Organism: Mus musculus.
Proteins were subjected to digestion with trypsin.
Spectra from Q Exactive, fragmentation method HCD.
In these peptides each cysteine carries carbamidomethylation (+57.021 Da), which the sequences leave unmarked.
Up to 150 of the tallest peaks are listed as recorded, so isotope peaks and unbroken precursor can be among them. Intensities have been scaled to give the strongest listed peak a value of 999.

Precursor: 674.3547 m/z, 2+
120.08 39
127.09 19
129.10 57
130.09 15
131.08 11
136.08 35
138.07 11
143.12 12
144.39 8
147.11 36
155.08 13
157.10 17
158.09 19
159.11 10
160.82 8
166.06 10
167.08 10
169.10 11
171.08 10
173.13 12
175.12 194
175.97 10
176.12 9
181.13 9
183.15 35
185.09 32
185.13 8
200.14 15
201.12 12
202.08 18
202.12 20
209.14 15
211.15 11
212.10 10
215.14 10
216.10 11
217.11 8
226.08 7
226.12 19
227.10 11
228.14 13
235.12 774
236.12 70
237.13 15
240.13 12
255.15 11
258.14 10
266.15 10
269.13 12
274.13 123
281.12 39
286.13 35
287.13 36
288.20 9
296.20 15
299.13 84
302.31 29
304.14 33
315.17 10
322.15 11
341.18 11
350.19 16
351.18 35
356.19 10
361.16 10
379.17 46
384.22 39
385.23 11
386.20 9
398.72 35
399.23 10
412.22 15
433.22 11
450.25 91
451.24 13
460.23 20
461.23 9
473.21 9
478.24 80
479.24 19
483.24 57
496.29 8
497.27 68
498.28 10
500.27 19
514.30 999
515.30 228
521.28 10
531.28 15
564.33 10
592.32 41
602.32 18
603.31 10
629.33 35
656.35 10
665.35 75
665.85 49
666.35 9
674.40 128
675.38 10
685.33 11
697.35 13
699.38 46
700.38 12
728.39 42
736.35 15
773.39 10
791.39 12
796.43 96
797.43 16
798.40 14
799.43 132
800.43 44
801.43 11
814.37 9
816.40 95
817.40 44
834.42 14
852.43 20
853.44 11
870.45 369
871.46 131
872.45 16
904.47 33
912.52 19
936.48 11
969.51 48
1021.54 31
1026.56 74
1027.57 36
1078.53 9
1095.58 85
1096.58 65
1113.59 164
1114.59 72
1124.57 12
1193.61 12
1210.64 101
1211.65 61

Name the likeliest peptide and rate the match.
HPSNIAVDPIER
ID confidence: confident, 99%

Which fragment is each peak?
| m/z | ion |
|---|---|
| 157.10 | internal PS-CO |
| 158.09 | y1-NH3 |
| 167.08 | internal PS-H2O |
| 175.12 | y1 |
| 176.12 | y1 13C |
| 183.15 | internal PI-CO |
| 185.09 | internal PS |
| 185.13 | internal IA |
| 200.14 | internal NI-CO |
| 202.08 | internal SN |
| 211.15 | internal PI |
| 217.11 | b2-H2O |
| 228.14 | internal NI |
| 235.12 | b2 |
| 236.12 | b2 13C |
| 281.12 | internal PSN-H2O |
| 287.13 | y2-NH3 |
| 299.13 | internal PSN |
| 304.14 | b3-H2O |
| 315.17 | internal SNI |
| 322.15 | b3 |
| 356.19 | y6-NH3++ |
| 386.20 | internal SNIA |
| 399.23 | internal IAVD |
| 412.22 | internal PSNI |
| 496.29 | y4-H2O |
| 497.27 | y4-NH3 |
| 498.28 | y4-NH3 13C |
| 514.30 | y4 |
| 515.30 | y4 13C |
| 629.33 | y5 |
| 665.35 | parent-H2O++ |
| 665.85 | parent-H2O++ 13C |
| 666.35 | parent-H2O++ 13C2 |
| 728.39 | y6 |
| 799.43 | y7 |
| 800.43 | y7 13C |
| 801.43 | y7 13C2 |
| 816.40 | b8-H2O |
| 817.40 | b8-H2O 13C |
| 834.42 | b8 |
| 912.52 | y8 |
| 1026.56 | y9 |
| 1095.58 | y10-H2O |
| 1096.58 | y10-H2O 13C |
| 1113.59 | y10 |
| 1114.59 | y10 13C |
| 1193.61 | y11-NH3 |
| 1210.64 | y11 |
| 1211.65 | y11 13C |